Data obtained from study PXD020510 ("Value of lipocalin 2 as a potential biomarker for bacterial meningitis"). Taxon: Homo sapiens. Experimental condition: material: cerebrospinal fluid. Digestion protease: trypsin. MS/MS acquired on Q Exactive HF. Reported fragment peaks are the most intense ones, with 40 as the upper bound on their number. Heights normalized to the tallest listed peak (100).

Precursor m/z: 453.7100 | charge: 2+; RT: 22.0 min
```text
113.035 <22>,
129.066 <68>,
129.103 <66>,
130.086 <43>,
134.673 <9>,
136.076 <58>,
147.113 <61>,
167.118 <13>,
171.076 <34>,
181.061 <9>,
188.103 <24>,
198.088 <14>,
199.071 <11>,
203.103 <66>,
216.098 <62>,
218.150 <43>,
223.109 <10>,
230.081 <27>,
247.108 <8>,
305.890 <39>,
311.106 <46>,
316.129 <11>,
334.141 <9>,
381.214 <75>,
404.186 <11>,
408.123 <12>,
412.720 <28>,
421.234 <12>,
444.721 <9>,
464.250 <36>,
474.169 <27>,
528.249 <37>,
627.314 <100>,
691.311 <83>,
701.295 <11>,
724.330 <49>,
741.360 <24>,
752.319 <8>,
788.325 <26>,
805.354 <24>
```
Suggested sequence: TNYM[Oxidation]YAK
Conf.: highly likely
PTMs: oxidation on M4; Theoretical neutral mass: 905.3953 Da; Matched intensity: 65%; Bond coverage: 6 of 6; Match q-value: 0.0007; Species: Homo sapiens; Observed mass: 905.405 Da
Peak annotations: 147.113 -> y1+; 218.150 -> y2+; 381.214 -> y3+; 528.249 -> y4+; 691.311 -> y5+; 805.354 -> y6+; 216.098 -> b2+; 129.103 -> y1-H2O+; 130.086 -> y1-NH3+; 464.250 -> y4-CH4SO+; 627.314 -> y5-CH4SO+; 741.360 -> y6-CH4SO+; 788.325 -> y6-NH3+; 198.088 -> b2-H2O+; 199.071 -> b2-NH3+; 188.103 -> a2+; 311.106 -> int(YM[Oxidation]); 474.169 -> int(YM[Oxidation]Y); 136.076 -> imm. Y